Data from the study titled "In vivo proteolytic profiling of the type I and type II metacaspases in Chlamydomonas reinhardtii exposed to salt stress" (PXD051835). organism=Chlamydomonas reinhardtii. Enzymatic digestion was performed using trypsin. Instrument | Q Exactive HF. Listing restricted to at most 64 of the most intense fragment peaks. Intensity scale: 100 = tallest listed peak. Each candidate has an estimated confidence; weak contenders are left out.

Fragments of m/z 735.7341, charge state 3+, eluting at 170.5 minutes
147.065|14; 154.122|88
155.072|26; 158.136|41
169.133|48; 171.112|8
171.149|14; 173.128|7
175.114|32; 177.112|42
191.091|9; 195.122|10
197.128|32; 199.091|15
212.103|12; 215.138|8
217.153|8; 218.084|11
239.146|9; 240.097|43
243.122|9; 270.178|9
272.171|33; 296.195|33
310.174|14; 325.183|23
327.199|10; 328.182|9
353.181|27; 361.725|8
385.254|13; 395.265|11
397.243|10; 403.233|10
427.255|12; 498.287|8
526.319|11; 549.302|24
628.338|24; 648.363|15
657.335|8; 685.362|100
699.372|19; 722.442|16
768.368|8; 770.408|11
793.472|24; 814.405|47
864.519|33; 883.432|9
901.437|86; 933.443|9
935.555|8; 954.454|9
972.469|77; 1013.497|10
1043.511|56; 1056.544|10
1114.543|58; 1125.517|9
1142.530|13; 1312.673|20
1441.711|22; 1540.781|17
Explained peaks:
y2 +PR 272.171
y3 +L 385.254
y6 +GGE 628.338
y7 +G 685.362
y8 +E 814.405
y9 +S 901.437
y10 +A 972.469
y11 +A 1043.511
y12 +A 1114.543
y13 +K[+70.0419] 1312.673
y14 +E 1441.711
y15 +V 1540.781
y9-H2O 883.432
y10-H2O 954.454
b2-NH3 240.097
b3-NH3 353.181
b5-NH3 549.302
b6-NH3 648.363
int PV-CO 169.133
int PV 197.128
int K[+70.0419]A 270.178
int PVV 296.195
int EK[+70.0419]-H2O 310.174
int EK[+70.0419] 328.182
int PVVV 395.265
int VEK[+70.0419] 427.255
int VEK[+70.0419]A 498.287
int VVEK[+70.0419] 526.319
int PVVVEK[+70.0419] 722.442
Match: QQIPVVVEK[+70.0419]AAASEGGGELPR (good, 90%)
Modified residues: butyrylation on K9 | Chemical formula: C96H161N27O32 | Calculated monoisotopic mass: 2204.1801 Da | Mass error: +0.2 ppm | Bonds covered: 12 of 20 | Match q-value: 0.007 | Protein match: pantothenate kinase (CHLRE_13g591400v5, A0A2K3D138) | Protein positions: 658-678 | Measured neutral mass: 2204.180 Da | Residues the ladder does not order: Q1-V6, G16-E18, P20-R21